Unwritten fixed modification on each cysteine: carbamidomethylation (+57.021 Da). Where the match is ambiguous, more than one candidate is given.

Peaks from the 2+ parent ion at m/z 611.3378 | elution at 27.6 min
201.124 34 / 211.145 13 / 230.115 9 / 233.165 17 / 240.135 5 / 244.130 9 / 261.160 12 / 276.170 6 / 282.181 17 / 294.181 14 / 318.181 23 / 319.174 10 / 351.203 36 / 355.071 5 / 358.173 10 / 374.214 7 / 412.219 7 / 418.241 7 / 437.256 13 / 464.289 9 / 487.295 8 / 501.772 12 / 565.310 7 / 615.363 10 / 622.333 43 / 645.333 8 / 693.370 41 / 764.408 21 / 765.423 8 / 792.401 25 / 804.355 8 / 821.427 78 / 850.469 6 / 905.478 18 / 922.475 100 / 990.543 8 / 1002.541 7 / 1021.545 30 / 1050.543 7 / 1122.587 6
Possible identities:
* VTVTGAAGFVGSR, very strong, 99%
PTMs: none
Elemental formula: C53H88N16O17
Precursor mass error: +7.9 ppm
Intensity explained: 58%
Explained peaks: b2+ 201.124, internal TGA 230.115, internal VGS 244.130, b3-H2O+ 282.181, y3+ 319.174, y4+ 418.241, y5+ 565.310, y6+ 622.333, y7+ 693.370, y8+ 764.408, y9+ 821.427, y10+ 922.475, y11+ 1021.545, y12+ 1122.587

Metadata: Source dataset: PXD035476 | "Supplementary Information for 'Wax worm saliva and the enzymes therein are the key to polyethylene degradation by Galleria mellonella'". Species sampled: Galleria mellonella. Conditions of this sample: material: saliva; time: larva; medium: beeswax. Digested with trypsin. The measurements were made on Q Exactive HF.